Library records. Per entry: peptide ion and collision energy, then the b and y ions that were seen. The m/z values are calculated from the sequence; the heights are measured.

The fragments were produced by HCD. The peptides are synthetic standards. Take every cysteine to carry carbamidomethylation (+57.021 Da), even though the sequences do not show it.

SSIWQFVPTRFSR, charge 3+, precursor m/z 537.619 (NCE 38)
(175.071, 800) b2
(175.119, 1300) y1
(382.214, 2300) y6++
(409.219, 400) y3
(431.748, 1400) y7++
(474.235, 300) b4
(505.283, 4299) y8++
(569.312, 6299) y9++
(662.352, 10000) y10++
(718.893, 1600) y11++
(762.410, 400) y12++
(763.421, 1400) y6
(862.489, 200) y7
(1009.558, 400) y8

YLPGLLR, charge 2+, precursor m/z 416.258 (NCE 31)
(175.119, 600) y1
(277.155, 600) b2
(278.184, 6201) y5++
(288.203, 200) y2
(401.287, 500) y3
(458.309, 2800) y4
(555.361, 10000) y5
(668.445, 100) y6

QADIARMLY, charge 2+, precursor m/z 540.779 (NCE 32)
(182.081, 3401) y1
(200.103, 1300) b2
(295.165, 900) y2
(315.130, 800) b3
(328.180, 200) b6++
(383.718, 200) y6++
(393.700, 400) b7++
(441.231, 2400) y7++
(450.242, 1600) b8++
(582.307, 2100) y4
(653.344, 10000) y5
(655.352, 300) b6
(766.428, 3899) y6
(786.393, 500) b7
(881.455, 8398) y7
(899.477, 500) b8
(952.492, 2100) y8

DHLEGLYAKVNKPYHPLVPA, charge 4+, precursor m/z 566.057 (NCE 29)
(187.108, 10000) y2
(253.093, 2100) b2
(286.176, 300) y3
(366.177, 900) b3
(563.798, 300) b10++
(589.306, 800) b15+++
(621.656, 700) b16+++
(659.351, 3201) b17+++
(665.325, 400) b6
(684.867, 100) b12++
(692.374, 5898) b18+++
(828.389, 300) b7
(855.490, 600) y15++
(883.455, 600) b15++
(899.426, 300) b8

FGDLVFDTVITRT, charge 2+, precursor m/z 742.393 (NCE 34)
(205.097, 900) b2
(276.167, 400) y2
(320.124, 10000) b3
(377.214, 800) y3
(433.208, 1600) b4
(490.298, 1000) y4
(532.277, 400) b5
(589.367, 700) y5
(690.414, 2600) y6
(805.441, 1899) y7
(952.510, 6099) y8
(1051.578, 2200) y9
(1164.662, 300) y10
(1279.689, 200) y11
(1336.711, 200) y12

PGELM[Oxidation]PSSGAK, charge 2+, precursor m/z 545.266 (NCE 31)
(147.113, 1500) y1
(155.081, 2300) b2
(218.150, 300) y2
(275.171, 600) y3
(284.124, 4399) b3
(362.203, 500) y4
(397.208, 2100) b4
(449.235, 300) y5
(496.740, 100) y10++
(544.244, 2200) b5
(546.288, 10000) y6
(693.324, 3000) y7
(728.328, 100) b7
(806.408, 2400) y8
(815.360, 100) b8
(872.382, 200) b9
(935.450, 1600) y9
(943.419, 700) b10
(992.472, 4800) y10